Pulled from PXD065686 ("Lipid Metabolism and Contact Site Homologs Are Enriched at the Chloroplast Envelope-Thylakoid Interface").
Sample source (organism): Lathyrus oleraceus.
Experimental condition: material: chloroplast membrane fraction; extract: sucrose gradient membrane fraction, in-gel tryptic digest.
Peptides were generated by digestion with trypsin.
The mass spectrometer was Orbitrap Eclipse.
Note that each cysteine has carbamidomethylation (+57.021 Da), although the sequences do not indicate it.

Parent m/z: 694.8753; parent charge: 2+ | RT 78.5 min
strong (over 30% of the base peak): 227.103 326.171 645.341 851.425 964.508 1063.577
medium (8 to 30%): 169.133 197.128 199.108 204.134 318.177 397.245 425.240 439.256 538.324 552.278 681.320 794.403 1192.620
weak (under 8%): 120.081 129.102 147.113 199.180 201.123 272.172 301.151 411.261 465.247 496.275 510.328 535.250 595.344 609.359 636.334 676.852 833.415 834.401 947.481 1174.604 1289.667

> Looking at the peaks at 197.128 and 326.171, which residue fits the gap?
The residue mass of glutamate (E) is 129.043, which matches the gap of 129.043.

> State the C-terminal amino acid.
The residue is lysine (K).

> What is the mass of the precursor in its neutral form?
A neutral mass of 1387.736 Da follows from (m/z − 1.00728) × 2.

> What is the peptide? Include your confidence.
VPEVLGLESFNGK [0.99]

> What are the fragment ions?
y1 (147.113) | y2 (204.134) | y3 (318.177) | y4 (465.247) | y5 (552.278) | y6 (681.320) | y7 (794.403) | y8 (851.425) | y9 (964.508) | y10 (1063.577) | y11 (1192.620) | y12 (1289.667) | y12 2+ (645.341) | b2 (197.128) | b3 (326.171) | b4 (425.240) | b5 (538.324) | b6 (595.344) | y1-H2O (129.102) | y3-NH3 (301.151) | y5-NH3 (535.250) | y8-H2O (833.415) | y8-NH3 (834.401) | y9-NH3 (947.481) | y11-H2O (1174.604) | y12-H2O 2+ (636.334) | a2 (169.133) | a4 (397.245) | a5 (510.328) | internal PE-CO (199.108) | internal PE (227.103) | internal PEVL (439.256) | internal PEVLG (496.275) | internal PEVLGL (609.359) | imm. F (120.081)

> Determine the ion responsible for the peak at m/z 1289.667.
Peak m/z 1289.667 -> y12: the last 12 residues (PEVLGLESFNGK), charge 1+.

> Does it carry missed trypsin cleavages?
None present.

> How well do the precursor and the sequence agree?
Calculated m/z 694.8746 implies an error of +0.9 ppm.